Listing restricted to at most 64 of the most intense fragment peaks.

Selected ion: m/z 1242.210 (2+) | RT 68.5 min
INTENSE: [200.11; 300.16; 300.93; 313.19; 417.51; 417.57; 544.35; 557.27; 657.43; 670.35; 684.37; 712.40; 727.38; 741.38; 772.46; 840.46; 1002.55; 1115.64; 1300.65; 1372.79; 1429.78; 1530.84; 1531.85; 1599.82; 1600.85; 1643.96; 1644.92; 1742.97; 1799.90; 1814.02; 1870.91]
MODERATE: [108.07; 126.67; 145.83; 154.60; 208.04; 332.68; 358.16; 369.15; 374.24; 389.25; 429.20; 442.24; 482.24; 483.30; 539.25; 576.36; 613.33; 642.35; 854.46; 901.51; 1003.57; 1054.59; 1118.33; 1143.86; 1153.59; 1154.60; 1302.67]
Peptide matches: {"AQLEDIAVLTGGTVITEDLGLNLK": "90%"}
Mods: none; Formula: C109H187N27O38; Intensity explained: 54%; Cleavages seen: 17 of 23
Labelled peaks:
y3: 374.24
y5: 544.35
y6: 657.43
y7: 772.46
y8: 901.51
y9: 1002.55
y10: 1115.64
y13: 1372.79
y14: 1429.78
y15: 1530.84
y16: 1643.96
y17: 1742.97
y18: 1814.02
b2: 200.11
b3: 313.19
b4: 442.24
b5: 557.27
b6: 670.35
b7: 741.38
b8: 840.46
b10: 1054.59
b5-18: 539.25
a6: 642.35
internal DIA: 300.16
internal LED: 358.16
y15 13C: 1531.85

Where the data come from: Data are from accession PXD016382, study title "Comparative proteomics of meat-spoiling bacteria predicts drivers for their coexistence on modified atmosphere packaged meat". Sample details: material: bacterial cells; medium: meat simulation medium; time: exponential growth phase. Proteolysis: trypsin. Recorded with HCD fragmentation (instrument: Q Exactive HF-X).